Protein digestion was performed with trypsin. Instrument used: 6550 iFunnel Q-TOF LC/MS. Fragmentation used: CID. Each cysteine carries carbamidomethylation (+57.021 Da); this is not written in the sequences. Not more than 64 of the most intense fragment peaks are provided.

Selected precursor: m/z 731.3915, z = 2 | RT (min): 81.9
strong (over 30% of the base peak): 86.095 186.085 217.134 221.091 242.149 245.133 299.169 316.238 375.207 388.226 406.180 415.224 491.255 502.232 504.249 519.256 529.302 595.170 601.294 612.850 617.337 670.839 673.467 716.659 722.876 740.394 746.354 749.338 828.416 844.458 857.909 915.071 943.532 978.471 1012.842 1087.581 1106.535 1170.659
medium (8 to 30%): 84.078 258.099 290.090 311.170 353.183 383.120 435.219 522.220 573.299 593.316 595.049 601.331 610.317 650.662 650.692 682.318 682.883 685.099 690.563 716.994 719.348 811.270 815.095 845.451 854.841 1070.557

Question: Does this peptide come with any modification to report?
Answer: No, none to report.

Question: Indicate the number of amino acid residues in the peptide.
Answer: 13 residues in total.

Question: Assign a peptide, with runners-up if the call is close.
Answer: GYANLVNLIEPMK
Reliability: 99%

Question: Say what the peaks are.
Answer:
imm L/I	86.10
b(2)	221.09
y(3)	375.21
b(4)	406.18
b(5)-NH3	502.23
y(4)	504.25
b(5)	519.26
b(6)-NH3	601.29
y(5)	617.34
precursor-NH3 2+	722.88
b(8)-NH3	828.42
y(7)	844.46
b(8)	845.45
y(8)	943.53
b(10)-NH3	1070.56
b(10)	1087.58
y(10)	1170.66

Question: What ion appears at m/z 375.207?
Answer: The ion observed at m/z 375.207 is y(3). It represents the last 3 residues (PMK), charge 1+.

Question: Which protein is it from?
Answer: Stress-response A/B barrel domain-containing protein (L484_026152, W9RGC5, Morus notabilis), residues 31 to 43.

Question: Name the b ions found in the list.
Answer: b2, b4, b5, b8 and b10.

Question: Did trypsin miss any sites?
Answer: No, none.